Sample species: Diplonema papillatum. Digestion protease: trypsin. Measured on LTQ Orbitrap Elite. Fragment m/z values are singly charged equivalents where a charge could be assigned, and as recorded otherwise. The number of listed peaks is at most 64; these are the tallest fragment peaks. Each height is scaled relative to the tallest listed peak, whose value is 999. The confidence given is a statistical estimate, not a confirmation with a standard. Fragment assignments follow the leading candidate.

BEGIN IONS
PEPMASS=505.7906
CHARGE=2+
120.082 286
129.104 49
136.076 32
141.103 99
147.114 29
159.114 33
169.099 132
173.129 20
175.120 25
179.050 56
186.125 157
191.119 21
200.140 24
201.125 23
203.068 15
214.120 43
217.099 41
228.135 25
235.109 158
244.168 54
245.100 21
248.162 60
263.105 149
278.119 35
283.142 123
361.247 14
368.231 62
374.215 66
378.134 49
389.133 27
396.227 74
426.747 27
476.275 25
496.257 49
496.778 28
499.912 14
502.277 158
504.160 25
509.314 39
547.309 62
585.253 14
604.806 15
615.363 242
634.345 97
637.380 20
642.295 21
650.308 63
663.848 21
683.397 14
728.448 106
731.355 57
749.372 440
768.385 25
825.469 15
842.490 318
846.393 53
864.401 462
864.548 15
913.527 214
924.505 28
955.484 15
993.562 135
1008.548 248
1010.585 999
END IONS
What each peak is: 175.120: y1 +R; 374.215: y3 +AQ; 502.277: y4 +Q; 615.363: y5 +L; 728.448: y6 +L; 842.490: y7 +N; 913.527: y8 +A; 169.099: b2 +PA; 283.142: b3 +N; 396.227: b4 +L; 509.314: b5 +L; 825.469: y7-NH3; 141.103: a2; 368.231: a4; 1010.585: precursor
Top candidate: PANLLQAQR (prob. 0.99)
Molecular formula: C43H75N15O13; Theoretical neutral mass: 1009.5669 Da; Error: -0.2 ppm; From protein: 6-phosphogluconate dehydrogenase, decarboxylating (gnd, B2NIW1); Protein positions: 429-437; Neutral mass: 1009.567 Da; Specificity: one end was not made by the enzyme